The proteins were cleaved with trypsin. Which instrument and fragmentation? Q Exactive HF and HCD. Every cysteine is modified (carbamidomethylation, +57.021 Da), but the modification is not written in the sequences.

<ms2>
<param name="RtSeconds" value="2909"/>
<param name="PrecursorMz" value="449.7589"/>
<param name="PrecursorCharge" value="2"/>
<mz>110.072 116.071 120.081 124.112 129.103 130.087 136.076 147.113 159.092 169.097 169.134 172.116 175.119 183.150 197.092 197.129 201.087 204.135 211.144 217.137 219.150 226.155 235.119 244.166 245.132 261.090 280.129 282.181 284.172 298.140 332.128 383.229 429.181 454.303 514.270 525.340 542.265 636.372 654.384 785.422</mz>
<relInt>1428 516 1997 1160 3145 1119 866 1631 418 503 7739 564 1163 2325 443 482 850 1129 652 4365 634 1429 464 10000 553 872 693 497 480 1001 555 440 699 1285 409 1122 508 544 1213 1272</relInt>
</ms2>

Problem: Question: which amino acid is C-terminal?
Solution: That is lysine (K).

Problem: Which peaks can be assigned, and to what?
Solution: 244.166 [y2], 217.137 [a2], 129.103 [y1-H2O], 183.150 [internal PI-CO], 147.113 [y1], 226.155 [y2-H2O], 454.303 [y4], 785.422 [y7], 654.384 [y6], 525.340 [y5], 130.087 [y1-NH3], 298.140 [internal EAP], 261.090 [internal ME], 201.087 [internal EA], 429.181 [internal MEAP], 280.129 [internal EAP-H2O], 211.144 [internal PI], 332.128 [internal MEA], 245.132 [b2], 636.372 [y6-H2O], 542.265 [b5], 169.097 [internal AP], 282.181 [internal API], 514.270 [a5]

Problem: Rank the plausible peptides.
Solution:
1) IMEAPIPK 99%